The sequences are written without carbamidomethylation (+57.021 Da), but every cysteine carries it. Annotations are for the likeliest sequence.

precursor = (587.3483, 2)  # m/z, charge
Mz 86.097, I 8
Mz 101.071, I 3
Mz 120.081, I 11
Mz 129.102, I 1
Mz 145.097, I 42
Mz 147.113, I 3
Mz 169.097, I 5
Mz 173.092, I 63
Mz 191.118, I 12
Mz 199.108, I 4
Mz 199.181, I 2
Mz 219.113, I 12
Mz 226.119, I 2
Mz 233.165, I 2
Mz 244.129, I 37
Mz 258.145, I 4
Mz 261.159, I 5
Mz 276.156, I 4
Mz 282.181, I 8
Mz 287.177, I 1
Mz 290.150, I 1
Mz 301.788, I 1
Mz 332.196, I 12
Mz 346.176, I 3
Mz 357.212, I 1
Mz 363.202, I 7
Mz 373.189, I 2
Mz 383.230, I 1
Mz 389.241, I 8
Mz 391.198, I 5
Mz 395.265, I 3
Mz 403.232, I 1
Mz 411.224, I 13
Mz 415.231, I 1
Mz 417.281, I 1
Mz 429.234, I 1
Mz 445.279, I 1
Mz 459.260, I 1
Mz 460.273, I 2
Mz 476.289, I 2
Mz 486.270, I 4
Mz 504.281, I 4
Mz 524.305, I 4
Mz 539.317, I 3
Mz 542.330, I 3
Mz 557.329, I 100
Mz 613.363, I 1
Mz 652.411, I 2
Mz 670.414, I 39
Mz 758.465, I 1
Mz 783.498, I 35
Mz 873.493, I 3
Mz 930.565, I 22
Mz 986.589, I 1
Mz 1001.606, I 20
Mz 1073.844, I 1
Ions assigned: 147.113 = y(1)+, 276.156 = y(2)+, 389.241 = y(3)+, 460.273 = y(4)+, 557.329 = y(5)+, 670.414 = y(6)+, 783.498 = y(7)+, 930.565 = y(8)+, 1001.606 = y(9)+, 173.092 = b(2)+, 244.129 = b(3)+, 391.198 = b(4)+, 504.281 = b(5)+, 129.102 = y(1)-H2O+, 258.145 = y(2)-H2O+, 539.317 = y(5)-H2O+, 226.119 = b(3)-H2O+, 373.189 = b(4)-H2O+, 486.270 = b(5)-H2O+, 145.097 = a(2)+, 363.202 = a(4)+, 476.289 = a(5)+, 169.097 = internal PA, 191.118 = internal AF-CO, 219.113 = internal AF, 233.165 = internal FL-CO, 261.159 = internal FL, 282.181 = internal IPA, 290.150 = internal AAF, 332.196 = internal AFL, 395.265 = internal LIPA, 403.232 = internal AAFL, 411.224 = internal PALE, 445.279 = internal AFLI, 86.097 = imm(L/I), 120.081 = imm(F)
Peptide: TAAFLIPALEK 99%
PTMs: none; Formula: C56H92N12O15; Precursor mass error: +1.3 ppm; Bond coverage: 9 of 10; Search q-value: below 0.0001; From protein: ATP-dependent RNA helicase DHH1 (SMACR_06365, A0A8S8ZH69); Location: 96-106; Taxon: Sordaria macrospora; Residues the ladder does not order: T1-A2

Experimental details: Material from Sordaria macrospora was analysed. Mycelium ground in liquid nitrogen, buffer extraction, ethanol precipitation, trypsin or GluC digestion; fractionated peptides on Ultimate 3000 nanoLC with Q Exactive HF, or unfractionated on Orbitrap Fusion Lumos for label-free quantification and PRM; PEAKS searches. Experimental condition: strain: R19027 (wild type); genotype: wild type; genome: PRJNA391581; material: mycelium; time: 7 days; medium: BMM liquid medium; method: trypsin digestion, pH 8. The proteins were cleaved with trypsin.